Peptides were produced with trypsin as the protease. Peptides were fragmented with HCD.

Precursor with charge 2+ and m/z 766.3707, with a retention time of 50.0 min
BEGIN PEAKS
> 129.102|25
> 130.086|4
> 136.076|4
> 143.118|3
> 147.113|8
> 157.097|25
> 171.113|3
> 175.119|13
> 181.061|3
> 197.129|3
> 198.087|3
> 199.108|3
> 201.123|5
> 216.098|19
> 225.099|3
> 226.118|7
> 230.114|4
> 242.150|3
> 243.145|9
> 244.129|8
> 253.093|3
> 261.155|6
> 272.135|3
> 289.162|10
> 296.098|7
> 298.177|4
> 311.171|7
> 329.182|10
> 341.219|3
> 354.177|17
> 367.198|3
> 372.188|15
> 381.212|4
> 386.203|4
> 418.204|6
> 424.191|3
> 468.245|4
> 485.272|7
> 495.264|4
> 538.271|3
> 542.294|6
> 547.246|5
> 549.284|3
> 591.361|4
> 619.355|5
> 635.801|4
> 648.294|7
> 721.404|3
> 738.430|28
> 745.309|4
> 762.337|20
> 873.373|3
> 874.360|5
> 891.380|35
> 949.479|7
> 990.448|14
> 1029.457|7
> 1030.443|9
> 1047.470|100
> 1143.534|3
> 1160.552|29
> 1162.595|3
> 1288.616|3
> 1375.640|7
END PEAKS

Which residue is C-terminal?
Arginine, i.e. R.

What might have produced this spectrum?
(carb)-LSQIGVENTEENR
Estimated probability: 99%

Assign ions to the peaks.
- 175.119: y1
- 289.162: y2
- 418.204: y3
- 547.246: y4
- 648.294: y5
- 762.337: y6
- 891.380: y7
- 990.448: y8
- 1047.470: y9
- 1160.552: y10
- 1288.616: y11
- 1375.640: y12
- 157.097: b1
- 244.129: b2
- 372.188: b3
- 485.272: b4
- 542.294: b5
- 272.135: y2-NH3
- 745.309: y6-NH3
- 873.373: y7-H2O
- 874.360: y7-NH3
- 1029.457: y9-H2O
- 1030.443: y9-NH3
- 1143.534: y10-NH3
- 635.801: y11-H2O++
- 226.118: b2-H2O
- 354.177: b3-H2O
- 468.245: b4-NH3
- 129.102: a1
- 143.118: int IG-CO
- 171.113: int IG
- 198.087: int SQ-H2O
- 216.098: int SQ
- 242.150: int QI
- 311.171: int SQI-H2O
- 329.182: int SQI
- 386.203: int SQIG

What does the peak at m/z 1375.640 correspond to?
At m/z 1375.640: y12, corresponding to the last 12 residues (SQIGVENTEENR), charge 1+.